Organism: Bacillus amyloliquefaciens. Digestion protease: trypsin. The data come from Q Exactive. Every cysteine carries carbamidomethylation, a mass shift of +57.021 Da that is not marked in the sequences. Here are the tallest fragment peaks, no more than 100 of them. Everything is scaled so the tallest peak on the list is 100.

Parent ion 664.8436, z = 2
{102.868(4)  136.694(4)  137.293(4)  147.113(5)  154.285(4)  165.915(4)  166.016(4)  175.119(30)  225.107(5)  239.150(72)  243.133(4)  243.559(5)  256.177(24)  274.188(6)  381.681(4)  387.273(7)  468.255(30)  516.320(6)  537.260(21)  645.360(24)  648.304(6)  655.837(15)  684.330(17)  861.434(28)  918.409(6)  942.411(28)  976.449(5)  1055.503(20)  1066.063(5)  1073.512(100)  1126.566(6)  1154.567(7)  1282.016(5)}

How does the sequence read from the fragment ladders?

With m/z 664.8436 and charge 2+, the precursor has a neutral mass of 1327.673 Da.

The y series goes from the C-terminus, and its starting value is water plus a proton (19.018):
y1 175.119: +156.101 = R
y2 274.188: +99.069 = V
y3 387.273: +113.085 = L/I
y4 516.320: +129.047 = E
y5 645.360: +129.040 = E
y7 861.434: +216.074 = a gap (could be D + T, or E + S, in either order)
y8 976.449: +115.015 = D
y9 1073.512: +97.063 = P
Beyond the last y ion, up to the whole peptide (MH+): 255.17 = a gap (could be R + V, in either order)

Reading from the N-terminal end, the b series starts at a proton (1.007):
b2 256.177: +255.170 = a gap (could be R + V, in either order)
b4 468.255: +212.078 = a gap (could be D + P, in either order)
b6 684.330: +216.075 = a gap (could be D + T, or E + S, in either order)
b8 942.411: +258.081 = maybe E + E
b9 1055.503: +113.092 = L/I
b10 1154.567: +99.064 = V
Last b ion to whole peptide (MH+, less water): 156.10 = R

Together the steps give [gap 255.170]PD[gap 216.075]EELVR, with each open stretch written as its mass. Leu and Ile weigh the same, so both are written L.

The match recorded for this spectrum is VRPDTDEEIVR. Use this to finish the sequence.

255.170 Da is VR, whose residues add up to 255.170.
216.075 Da is TD, whose residues add up to 216.075.
The whole peptide comes to 1327.673 Da, against 1327.673 measured.

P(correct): 99%
Peak assignments: 175.119 = y1, 239.150 = b2-NH3, 243.133 = EI internal, 256.177 = b2, 274.188 = y2, 387.273 = y3, 468.255 = b4, 516.320 = y4, 537.260 = y9 2+, 645.360 = y5, 655.837 = prec-H2O 2+, 684.330 = b6, 861.434 = y7, 942.411 = b8, 976.449 = y8, 1055.503 = b9, 1073.512 = y9, 1154.567 = b10